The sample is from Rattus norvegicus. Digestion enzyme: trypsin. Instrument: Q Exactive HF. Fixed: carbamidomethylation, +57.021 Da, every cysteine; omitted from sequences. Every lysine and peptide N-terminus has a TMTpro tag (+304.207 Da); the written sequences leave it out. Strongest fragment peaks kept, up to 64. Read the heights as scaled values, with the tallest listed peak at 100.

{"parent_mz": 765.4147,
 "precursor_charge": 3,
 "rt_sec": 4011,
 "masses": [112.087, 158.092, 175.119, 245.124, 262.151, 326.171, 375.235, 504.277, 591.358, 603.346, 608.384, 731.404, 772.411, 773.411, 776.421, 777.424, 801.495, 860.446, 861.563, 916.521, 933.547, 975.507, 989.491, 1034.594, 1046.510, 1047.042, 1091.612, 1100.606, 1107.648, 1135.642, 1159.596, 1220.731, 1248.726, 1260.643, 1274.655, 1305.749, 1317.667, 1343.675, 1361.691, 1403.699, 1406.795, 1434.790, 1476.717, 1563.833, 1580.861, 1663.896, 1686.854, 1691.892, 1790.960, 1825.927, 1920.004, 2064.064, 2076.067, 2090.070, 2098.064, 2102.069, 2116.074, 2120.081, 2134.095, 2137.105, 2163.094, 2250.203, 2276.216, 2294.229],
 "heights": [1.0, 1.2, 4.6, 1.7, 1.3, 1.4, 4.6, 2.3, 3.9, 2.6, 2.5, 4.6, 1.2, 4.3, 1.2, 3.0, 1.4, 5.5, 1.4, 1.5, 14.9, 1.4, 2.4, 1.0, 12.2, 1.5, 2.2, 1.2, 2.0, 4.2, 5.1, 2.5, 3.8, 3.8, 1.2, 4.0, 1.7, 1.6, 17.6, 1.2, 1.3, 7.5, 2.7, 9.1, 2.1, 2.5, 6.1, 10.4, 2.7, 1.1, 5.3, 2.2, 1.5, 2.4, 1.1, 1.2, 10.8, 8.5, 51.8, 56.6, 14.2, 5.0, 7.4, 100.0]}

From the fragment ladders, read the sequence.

The 3+ precursor ion, m/z 765.4147, has neutral mass 2293.222 Da.

y series, read from the C-terminus, beginning at water plus a proton (19.018):
y1 175.119: +156.101 = R
y2 262.151: +87.032 = S
y3 375.235: +113.084 = L/I
y4 504.277: +129.042 = E
y5 603.346: +99.069 = V
y6 731.404: +128.058 = Q
y7 860.446: +129.042 = E
y8 989.491: +129.045 = E
y9 1046.510: +57.019 = G
y10 1159.596: +113.086 = L/I
y11 1260.643: +101.047 = T
y12 1361.691: +101.048 = T
y13 1476.717: +115.026 = D
y15 1686.854: +210.137 = possibly L/I + P (order not shown)
What is left from the last y ion to MH+: 607.38 = possibly F + R, after taking off the terminal +304.21 (order not shown)

From the N-terminus, the b series, with one proton (1.007) as its origin:
b2 608.384: +607.377 = possibly F + R, after taking off the terminal +304.21 (order not shown)
b ion 933.547: +325.163 = a gap that this step does not resolve
b ion 1034.594: +101.047 = T
b ion 1135.642: +101.048 = T
b ion 1248.726: +113.084 = L/I
b ion 1305.749: +57.023 = G
b ion 1434.790: +129.041 = E
b ion 1563.833: +129.043 = E
b ion 1691.892: +128.059 = Q
b ion 1790.960: +99.068 = V
b ion 1920.004: +129.044 = E
Subtract the last b ion from the whole peptide (MH+, less water): 356.21 = a gap that this step does not resolve

Reading, N- to C-terminus: <gap 607.377><gap 210.137>DTTLGEEQVELSR (unresolved stretches are given as masses). Read L as L or I.

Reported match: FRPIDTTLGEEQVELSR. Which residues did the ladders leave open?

The gap of 607.377 is [TMTpro]-FR, calculated 607.377.
The gap of 210.137 is PI, calculated 210.137.
The peptide's calculated mass is 2293.224 Da.

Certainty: very strong
Annotation:
imm. R-NH3 112.087
y(1)-NH3 158.092
y(1) 175.119
y(2)-NH3 245.124
y(2) 262.151
PID internal 326.171
y(3) 375.235
y(4) 504.277
b(2)-NH3 591.358
y(5) 603.346
b(2) 608.384
y(6) 731.404
b(11)-H2O²⁺ 773.411
b(4)-NH3 801.495
y(7) 860.446
b(5)-NH3 916.521
b(5) 933.547
y(8) 989.491
b(6) 1034.594
y(9) 1046.510
a(7) 1107.648
b(7) 1135.642
y(10) 1159.596
a(8) 1220.731
b(8) 1248.726
y(11) 1260.643
b(9) 1305.749
y(12)-H2O 1343.675
y(12) 1361.691
a(10) 1406.795
b(10) 1434.790
y(13) 1476.717
b(11) 1563.833
a(12) 1663.896
y(15) 1686.854
b(12) 1691.892
b(13) 1790.960
y(16)-NH3 1825.927
b(14) 1920.004
prec 2294.229